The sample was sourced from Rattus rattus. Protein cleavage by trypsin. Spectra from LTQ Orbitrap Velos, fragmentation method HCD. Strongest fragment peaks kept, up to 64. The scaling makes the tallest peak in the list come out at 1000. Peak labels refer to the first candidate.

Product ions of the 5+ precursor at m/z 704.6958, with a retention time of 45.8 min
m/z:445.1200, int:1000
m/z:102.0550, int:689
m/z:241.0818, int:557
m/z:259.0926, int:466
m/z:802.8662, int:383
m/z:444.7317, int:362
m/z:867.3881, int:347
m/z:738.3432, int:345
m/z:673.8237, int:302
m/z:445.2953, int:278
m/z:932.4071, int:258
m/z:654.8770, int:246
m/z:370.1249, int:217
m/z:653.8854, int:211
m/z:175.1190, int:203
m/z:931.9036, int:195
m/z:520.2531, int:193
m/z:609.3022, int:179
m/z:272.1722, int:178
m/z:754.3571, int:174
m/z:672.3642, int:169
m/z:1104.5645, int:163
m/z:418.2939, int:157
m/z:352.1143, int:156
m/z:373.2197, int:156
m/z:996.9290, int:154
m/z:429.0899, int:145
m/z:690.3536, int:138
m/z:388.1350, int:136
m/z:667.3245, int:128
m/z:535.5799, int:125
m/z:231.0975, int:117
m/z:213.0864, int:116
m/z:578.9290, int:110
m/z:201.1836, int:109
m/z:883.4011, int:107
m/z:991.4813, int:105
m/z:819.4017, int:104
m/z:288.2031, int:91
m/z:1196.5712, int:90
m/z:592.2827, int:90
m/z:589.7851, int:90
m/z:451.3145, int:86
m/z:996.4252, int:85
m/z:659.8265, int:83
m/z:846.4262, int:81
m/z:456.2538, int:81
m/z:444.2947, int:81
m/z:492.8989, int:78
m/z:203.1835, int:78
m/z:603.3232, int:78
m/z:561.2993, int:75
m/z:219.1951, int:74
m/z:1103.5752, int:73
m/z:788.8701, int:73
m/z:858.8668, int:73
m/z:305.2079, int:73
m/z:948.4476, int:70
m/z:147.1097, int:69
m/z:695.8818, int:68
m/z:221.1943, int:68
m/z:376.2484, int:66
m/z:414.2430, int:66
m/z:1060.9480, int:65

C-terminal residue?
Arginine, written R.

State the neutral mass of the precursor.
By the relation M = (m/z − 1.00728) × 5, M is 3518.443 Da.

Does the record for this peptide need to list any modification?
Yes, as follows: an iTRAQ 8-plex tag on the N-terminus, carbamidomethylation on C5 and oxidation on M22.

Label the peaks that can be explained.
{"y1": 175.1190, "y2": 272.1722, "y3": 373.2197, "y4": 520.2531, "y5": 667.3245, "y6": 754.3571, "y7": 883.4011, "b4^2": 414.2430, "b7^2": 609.3022, "b8^2": 673.8237, "b9^2": 738.3432, "b10^2": 802.8662, "b10^3": 535.5799, "b11^2": 867.3881, "b12^2": 931.9036, "b13^2": 996.4252, "b14^2": 1060.9480, "y4-64": 456.2538, "y5-64": 603.3232, "y6-64": 690.3536, "y7-64": 819.4017, "y8-64": 948.4476, "b11-17^2": 858.8668, "internal EEE-18": 370.1249, "internal EEE": 388.1350, "imm(E)": 102.0550, "tag ion": 305.2079, "b12^2 M+1": 932.4071, "b13^2 M+1": 996.9290}

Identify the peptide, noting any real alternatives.
[+304.2054]-TRQHC[+57.0215]TEEEEEEEEEEEEESFM[+15.9949]TPR
Confidence: secure, 99%

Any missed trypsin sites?
The number of missed sites is 1: after R2.

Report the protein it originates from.
Protein phosphatase 4, regulatory subunit 2 (Ppp4r2, D4A8H5, Rattus norvegicus), residues 291 to 315.